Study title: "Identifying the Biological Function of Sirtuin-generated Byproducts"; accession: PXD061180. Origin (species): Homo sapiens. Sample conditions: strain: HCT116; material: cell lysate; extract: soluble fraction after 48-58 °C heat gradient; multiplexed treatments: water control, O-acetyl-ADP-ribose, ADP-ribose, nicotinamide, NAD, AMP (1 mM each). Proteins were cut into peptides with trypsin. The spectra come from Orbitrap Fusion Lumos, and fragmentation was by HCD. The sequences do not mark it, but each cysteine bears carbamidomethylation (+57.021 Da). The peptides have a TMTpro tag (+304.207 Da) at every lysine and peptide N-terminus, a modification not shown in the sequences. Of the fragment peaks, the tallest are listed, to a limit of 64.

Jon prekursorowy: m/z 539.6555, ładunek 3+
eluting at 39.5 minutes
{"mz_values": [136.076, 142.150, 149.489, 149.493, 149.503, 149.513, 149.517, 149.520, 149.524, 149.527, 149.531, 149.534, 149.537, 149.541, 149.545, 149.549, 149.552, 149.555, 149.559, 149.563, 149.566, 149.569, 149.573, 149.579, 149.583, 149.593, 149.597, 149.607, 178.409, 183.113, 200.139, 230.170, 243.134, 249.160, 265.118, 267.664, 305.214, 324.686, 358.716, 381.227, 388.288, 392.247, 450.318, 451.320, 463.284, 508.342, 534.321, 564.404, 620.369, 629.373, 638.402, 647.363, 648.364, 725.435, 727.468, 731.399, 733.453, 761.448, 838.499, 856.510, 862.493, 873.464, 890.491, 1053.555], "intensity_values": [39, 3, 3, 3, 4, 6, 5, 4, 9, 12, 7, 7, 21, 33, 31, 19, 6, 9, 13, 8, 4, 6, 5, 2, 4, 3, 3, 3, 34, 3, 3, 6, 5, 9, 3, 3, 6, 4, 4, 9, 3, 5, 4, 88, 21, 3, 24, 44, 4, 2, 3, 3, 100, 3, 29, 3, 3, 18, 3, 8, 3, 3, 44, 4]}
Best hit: SAANLEYLK
ID confidence: confident, 99%
Elemental formula: C61[13C]14H123N13[15N]4O21 | Theoretical neutral mass: 1615.9431 Da | Precursor error: +1.0 ppm | Cleavages seen: 8 of 8 | Precursor neutral mass: 1615.945 Da
Identified fragments: {"136.076": "immonium Y", "243.134": "int. LE", "305.214": "cleaved tag", "392.247": "b1", "451.320": "y1", "463.284": "b2", "534.321": "b3", "564.404": "y2", "620.369": "a4", "648.364": "b4", "727.468": "y3", "733.453": "a5", "761.448": "b5", "838.499": "y4-H2O", "856.510": "y4", "862.493": "a6", "873.464": "b6-NH3", "890.491": "b6", "1053.555": "b7"}